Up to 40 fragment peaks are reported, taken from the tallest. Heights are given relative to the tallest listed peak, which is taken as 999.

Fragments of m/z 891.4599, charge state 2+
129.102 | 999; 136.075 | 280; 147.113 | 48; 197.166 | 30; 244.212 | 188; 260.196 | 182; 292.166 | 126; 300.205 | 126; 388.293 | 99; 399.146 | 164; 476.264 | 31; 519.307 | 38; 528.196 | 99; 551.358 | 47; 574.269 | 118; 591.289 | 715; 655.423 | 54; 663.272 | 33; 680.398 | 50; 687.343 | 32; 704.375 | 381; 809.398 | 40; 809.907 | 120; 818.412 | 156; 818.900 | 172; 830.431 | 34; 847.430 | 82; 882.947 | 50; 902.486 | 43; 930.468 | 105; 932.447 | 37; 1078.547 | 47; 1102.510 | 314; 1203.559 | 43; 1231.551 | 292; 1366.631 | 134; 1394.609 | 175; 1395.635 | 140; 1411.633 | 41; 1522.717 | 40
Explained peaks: 129.102 = y1-H2O+, 591.289 = b5+, 704.375 = b6+, 1102.510 = b10+, 1231.551 = b11+, 136.075 = immonium Y, 260.196 = y2+, 1394.609 = b12+, 818.412 = b14++, 1366.631 = a12+, 292.166 = YK internal, 809.907 = b14-NH3++, 574.269 = b5-NH3+, 930.468 = b8+, 388.293 = y3+, 528.196 = PEGDE internal, 882.947 = precursor-NH3++, 680.398 = y5+, 147.113 = y1+, 551.358 = y4+, 1078.547 = y9+, 1203.559 = a11+, 809.398 = b14-H2O++, 1522.717 = b13+, 687.343 = b6-NH3+, 476.264 = b4+
Proposed sequence: RGYVDIPEGDEYKLK, 0.99
Formula: C80H124N20O26 | Theoretical neutral mass: 1780.8996 Da | Precursor mass error: +3.2 ppm | Bonds covered: 9 of 14 | Neutral mass: 1780.905 Da

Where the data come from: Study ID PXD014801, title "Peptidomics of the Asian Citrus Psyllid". This one is from Diaphorina citri. Enzyme: none (no digestion step). Which instrument? Orbitrap Fusion Lumos.